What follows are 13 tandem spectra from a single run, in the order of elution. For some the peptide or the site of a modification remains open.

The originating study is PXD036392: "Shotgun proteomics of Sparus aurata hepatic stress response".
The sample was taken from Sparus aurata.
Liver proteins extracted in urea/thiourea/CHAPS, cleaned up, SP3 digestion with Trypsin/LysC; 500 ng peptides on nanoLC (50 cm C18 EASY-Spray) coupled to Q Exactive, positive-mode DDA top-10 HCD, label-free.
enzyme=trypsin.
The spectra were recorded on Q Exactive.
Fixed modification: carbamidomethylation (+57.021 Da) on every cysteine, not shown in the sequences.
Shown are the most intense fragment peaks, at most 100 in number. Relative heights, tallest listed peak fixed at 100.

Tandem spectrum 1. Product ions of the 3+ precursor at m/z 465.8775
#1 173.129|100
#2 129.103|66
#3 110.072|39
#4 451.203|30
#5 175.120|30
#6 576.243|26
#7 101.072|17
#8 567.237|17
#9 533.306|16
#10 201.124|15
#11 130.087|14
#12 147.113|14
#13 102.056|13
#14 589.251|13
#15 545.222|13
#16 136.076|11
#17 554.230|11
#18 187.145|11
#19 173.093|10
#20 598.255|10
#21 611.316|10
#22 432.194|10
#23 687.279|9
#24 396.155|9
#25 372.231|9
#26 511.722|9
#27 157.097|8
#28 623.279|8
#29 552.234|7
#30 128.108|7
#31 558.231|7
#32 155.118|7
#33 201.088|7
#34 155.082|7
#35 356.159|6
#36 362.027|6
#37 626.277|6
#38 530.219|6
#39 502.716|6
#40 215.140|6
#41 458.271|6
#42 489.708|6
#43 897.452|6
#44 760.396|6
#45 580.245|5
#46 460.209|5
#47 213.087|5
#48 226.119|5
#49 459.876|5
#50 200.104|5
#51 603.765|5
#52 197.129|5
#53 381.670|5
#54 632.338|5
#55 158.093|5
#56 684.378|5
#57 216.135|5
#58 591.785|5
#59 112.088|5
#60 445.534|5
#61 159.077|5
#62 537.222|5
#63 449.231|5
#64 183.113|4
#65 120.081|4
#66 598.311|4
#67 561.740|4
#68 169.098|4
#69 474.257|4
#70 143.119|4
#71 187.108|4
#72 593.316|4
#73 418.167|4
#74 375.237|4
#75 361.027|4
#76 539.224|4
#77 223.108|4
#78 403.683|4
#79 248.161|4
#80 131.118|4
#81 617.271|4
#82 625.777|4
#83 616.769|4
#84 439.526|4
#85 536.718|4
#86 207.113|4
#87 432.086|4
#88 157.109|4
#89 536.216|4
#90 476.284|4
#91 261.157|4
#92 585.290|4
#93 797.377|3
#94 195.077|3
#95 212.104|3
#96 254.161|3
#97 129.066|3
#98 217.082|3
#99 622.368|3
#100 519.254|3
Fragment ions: none
Sequences that fit: unassigned
Observed mass: 1394.611 Da

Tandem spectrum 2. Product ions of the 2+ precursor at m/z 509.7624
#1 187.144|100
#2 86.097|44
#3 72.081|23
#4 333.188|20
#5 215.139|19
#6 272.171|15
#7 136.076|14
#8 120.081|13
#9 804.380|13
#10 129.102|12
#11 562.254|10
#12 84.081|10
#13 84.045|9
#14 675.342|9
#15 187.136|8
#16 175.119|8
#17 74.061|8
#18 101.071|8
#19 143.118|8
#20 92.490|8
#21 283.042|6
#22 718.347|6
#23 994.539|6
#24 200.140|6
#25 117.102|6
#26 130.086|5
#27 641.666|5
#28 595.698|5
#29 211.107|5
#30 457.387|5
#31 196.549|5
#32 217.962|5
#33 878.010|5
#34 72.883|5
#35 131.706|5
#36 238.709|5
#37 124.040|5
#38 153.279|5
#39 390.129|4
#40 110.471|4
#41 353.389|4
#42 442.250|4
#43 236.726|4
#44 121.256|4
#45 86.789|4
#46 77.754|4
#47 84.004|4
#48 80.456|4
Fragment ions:
- a1, 74.061
- immonium E-18, 84.045
- immonium L/I, 86.097
- y1, 175.119
- a2, 187.144
- b2, 215.139
- y3, 333.188
- y5, 562.254
- y6, 675.342
- y7, 804.380
Sequences that fit:
#1 TIELNDGTR	0.99
Theoretical neutral mass: 1017.5091 Da
Precursor mass error: +1.1 ppm
Bond coverage: 5 of 8
Observed mass: 1017.510 Da

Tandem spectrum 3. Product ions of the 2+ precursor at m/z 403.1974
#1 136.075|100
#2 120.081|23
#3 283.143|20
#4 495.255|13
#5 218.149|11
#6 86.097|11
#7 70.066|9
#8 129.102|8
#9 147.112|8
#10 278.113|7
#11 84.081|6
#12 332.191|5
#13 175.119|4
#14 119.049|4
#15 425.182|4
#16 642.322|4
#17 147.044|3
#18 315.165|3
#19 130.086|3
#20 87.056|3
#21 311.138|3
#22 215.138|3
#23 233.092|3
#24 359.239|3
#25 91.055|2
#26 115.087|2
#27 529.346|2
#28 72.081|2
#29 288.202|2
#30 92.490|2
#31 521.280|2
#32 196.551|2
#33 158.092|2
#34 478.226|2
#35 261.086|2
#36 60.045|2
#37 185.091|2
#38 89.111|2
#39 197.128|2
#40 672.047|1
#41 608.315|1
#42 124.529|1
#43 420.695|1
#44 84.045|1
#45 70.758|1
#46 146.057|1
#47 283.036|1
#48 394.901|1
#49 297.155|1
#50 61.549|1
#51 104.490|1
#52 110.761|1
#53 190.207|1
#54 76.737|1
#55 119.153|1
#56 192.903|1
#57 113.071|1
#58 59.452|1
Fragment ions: none
Sequences that fit: unidentified
Observed mass: 804.380 Da

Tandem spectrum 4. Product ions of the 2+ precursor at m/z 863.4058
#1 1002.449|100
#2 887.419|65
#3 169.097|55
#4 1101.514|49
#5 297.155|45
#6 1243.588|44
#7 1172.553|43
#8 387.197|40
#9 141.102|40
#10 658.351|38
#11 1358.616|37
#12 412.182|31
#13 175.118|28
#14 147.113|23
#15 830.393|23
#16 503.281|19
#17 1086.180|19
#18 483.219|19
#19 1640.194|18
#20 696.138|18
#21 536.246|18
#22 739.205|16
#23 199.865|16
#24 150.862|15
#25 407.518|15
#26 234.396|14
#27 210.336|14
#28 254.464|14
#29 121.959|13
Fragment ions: none
Sequences that fit: unidentified
Observed mass: 1724.797 Da

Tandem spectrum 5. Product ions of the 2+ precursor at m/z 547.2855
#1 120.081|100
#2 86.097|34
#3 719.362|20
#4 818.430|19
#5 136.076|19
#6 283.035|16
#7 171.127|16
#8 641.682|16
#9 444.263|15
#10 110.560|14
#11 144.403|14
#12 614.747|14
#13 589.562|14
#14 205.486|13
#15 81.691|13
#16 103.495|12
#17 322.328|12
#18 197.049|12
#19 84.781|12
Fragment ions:
- immonium L/I, 86.097
- immonium F, 120.081
- y6, 719.362
- y7, 818.430
Sequences that fit:
#1 FQVSTELNR	0.70
Observed mass: 1092.556 Da

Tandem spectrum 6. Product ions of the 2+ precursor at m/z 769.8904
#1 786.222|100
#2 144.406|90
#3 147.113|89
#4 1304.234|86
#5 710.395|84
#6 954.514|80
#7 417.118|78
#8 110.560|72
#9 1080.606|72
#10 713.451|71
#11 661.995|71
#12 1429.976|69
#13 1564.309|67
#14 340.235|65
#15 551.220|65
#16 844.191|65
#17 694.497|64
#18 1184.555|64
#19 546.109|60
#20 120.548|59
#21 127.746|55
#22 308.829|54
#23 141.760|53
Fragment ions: none
Sequences that fit: no reliable match
Observed mass: 1537.766 Da

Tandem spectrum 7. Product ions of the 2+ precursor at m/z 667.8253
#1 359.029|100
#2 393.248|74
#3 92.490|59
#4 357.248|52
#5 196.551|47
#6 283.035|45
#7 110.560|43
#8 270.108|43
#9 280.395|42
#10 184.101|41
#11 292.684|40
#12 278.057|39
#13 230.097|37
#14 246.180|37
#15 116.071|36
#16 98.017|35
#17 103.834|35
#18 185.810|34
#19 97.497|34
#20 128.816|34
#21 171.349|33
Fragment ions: none
Sequences that fit: none found
Observed mass: 1333.636 Da

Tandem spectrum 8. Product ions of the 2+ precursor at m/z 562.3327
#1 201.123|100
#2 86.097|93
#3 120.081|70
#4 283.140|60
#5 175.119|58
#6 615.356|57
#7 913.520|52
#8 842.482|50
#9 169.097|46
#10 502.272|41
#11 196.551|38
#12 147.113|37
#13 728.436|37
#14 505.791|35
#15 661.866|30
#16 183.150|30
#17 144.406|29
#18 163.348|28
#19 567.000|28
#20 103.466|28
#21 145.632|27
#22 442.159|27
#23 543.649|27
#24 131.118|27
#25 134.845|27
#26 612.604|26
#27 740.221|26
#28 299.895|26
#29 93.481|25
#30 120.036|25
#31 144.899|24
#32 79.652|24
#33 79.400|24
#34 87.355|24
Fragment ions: none
Sequences that fit: no confident match
Observed mass: 1122.651 Da

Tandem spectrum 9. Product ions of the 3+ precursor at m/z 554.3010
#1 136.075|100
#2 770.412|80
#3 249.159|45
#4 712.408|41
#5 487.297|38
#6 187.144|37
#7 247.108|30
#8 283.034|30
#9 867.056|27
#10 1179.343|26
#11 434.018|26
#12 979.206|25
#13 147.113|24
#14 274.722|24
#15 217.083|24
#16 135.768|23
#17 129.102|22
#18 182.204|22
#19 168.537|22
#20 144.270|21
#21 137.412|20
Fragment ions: none
Sequences that fit: unknown
Observed mass: 1659.881 Da

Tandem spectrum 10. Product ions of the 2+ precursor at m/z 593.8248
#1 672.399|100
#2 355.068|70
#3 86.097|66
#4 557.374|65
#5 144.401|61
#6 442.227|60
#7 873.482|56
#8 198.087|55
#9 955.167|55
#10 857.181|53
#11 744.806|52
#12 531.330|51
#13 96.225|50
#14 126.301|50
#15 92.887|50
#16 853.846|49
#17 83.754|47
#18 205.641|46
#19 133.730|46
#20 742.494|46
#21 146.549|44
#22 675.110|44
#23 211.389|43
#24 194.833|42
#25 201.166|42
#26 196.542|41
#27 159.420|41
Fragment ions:
- immonium L/I, 86.097
- b4, 442.227
- y7, 873.482
Sequences that fit:
#1 AIEQEKEALR	0.50
Observed mass: 1185.635 Da

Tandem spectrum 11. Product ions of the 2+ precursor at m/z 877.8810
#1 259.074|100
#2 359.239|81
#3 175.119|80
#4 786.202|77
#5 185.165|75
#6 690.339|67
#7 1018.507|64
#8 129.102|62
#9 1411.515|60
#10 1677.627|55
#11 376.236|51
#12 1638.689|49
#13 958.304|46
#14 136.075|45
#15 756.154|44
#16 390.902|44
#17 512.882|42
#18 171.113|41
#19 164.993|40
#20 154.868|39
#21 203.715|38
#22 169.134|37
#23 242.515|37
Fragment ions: none
Sequences that fit: unknown
Observed mass: 1753.747 Da

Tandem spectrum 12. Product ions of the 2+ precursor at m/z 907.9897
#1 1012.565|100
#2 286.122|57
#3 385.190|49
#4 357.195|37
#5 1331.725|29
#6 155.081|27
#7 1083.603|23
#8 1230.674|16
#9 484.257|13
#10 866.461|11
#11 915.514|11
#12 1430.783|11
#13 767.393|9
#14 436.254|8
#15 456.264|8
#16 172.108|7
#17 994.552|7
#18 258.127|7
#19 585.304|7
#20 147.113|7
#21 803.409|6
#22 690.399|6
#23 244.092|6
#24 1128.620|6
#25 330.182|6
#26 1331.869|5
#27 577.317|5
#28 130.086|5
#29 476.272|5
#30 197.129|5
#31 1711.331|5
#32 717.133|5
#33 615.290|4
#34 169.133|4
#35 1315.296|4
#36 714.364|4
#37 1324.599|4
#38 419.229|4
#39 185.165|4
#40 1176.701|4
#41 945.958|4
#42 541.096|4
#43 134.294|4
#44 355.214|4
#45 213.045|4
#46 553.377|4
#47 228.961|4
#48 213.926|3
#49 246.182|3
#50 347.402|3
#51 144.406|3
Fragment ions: none
Sequences that fit: no reliable match
Observed mass: 1813.965 Da

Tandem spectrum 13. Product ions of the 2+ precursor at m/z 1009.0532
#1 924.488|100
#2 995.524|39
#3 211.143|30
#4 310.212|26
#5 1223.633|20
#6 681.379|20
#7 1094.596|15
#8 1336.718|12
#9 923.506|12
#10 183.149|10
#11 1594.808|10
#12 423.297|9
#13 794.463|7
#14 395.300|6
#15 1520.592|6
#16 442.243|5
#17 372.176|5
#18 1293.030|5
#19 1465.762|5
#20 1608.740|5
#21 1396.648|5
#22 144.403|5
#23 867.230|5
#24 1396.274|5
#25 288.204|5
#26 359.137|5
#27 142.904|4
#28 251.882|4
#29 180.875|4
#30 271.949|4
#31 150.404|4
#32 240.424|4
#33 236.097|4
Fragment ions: none
Sequences that fit: no reliable match
Observed mass: 2016.092 Da